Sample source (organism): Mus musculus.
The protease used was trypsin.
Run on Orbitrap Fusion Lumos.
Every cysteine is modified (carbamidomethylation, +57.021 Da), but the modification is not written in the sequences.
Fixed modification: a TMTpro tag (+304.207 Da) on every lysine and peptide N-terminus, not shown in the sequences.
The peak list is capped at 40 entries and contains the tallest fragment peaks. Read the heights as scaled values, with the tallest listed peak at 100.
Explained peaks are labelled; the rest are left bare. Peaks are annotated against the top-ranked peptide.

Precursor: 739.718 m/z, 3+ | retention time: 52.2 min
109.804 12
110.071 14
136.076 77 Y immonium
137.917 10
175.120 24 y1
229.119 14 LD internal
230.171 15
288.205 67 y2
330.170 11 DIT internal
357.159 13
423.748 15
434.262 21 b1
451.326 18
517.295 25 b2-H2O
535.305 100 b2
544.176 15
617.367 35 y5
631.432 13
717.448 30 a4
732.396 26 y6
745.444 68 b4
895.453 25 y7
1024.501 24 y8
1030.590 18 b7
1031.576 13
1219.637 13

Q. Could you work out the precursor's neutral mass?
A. It is 2216.132 Da, since (m/z − 1.00728) × 3 gives that value.

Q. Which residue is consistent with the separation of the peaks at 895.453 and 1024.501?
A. The peaks are 129.048 apart, matching glutamate (E) with residue mass 129.043.

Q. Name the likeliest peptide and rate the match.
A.
1. ETPILDGYEYDITDLR - 99%

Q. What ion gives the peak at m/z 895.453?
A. The signal at m/z 895.453 is annotated y7: the last 7 residues (YDITDLR), charge 1+.

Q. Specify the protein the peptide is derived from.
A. Astrotactin-1 (Astn1, Q61137), residues 235 to 250.

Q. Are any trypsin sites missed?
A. No, none.